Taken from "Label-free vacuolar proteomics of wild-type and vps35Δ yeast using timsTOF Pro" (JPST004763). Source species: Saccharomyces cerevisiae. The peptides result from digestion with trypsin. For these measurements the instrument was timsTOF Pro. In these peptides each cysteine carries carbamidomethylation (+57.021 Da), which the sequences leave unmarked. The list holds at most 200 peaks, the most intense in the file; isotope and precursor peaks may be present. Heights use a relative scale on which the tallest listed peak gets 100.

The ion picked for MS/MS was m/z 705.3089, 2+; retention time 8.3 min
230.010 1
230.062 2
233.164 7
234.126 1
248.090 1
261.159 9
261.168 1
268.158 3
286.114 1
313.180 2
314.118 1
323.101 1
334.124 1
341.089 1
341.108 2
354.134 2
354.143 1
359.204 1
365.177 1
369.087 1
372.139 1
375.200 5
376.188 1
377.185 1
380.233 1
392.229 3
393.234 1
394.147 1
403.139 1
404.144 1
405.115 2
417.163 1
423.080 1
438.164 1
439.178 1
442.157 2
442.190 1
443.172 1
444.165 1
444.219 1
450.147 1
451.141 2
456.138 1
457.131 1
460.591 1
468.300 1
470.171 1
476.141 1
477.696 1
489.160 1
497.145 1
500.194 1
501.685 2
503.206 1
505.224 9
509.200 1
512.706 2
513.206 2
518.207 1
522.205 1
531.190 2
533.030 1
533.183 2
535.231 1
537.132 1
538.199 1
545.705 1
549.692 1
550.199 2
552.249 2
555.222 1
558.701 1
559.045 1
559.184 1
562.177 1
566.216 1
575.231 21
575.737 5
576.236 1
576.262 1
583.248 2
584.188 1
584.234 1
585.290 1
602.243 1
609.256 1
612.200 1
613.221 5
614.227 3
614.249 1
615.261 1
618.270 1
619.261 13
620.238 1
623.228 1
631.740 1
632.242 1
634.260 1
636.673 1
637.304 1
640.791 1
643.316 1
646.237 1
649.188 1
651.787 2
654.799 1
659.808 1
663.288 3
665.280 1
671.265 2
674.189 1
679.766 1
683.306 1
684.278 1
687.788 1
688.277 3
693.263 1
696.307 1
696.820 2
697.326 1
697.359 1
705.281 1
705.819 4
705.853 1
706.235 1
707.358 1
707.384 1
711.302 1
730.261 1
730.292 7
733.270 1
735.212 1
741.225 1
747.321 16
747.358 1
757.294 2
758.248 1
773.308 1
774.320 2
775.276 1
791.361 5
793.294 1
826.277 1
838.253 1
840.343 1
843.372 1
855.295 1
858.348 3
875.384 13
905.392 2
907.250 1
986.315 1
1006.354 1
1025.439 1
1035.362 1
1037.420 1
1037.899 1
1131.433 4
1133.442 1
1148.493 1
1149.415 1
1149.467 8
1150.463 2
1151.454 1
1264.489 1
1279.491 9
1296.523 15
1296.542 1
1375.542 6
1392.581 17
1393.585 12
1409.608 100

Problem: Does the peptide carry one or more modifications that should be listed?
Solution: No, nothing to report.

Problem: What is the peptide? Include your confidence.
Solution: IFNCQQNENDK
Probability correct: 0.99

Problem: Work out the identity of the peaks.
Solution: 233.16 [a2] | 261.16 [b2] | 375.20 [b3] | 376.19 [y3] | 403.14 [int(NCQ)] | 505.22 [y4] | 509.20 [y8-H2O(2+)] | 518.21 [y8(2+)] | 535.23 [b4] | 566.22 [y9-H2O(2+)] | 575.23 [y9(2+)] | 575.74 [y9(2+)+i] | 576.24 [y9(2+)+2i] | 602.24 [y5-NH3] | 619.26 [y5] | 663.29 [b5] | 696.31 [precursor-H2O(2+)] | 730.29 [y6-NH3] | 747.32 [y6] | 774.32 [b6-NH3] | 791.36 [b6] | 858.35 [y7-NH3] | 875.38 [y7] | 905.39 [b7] | 1131.43 [b9-NH3] | 1148.49 [b9] | 1149.47 [y9] | 1150.46 [y9+i] | 1279.49 [y10-NH3] | 1296.52 [y10] | 1409.61 [precursor]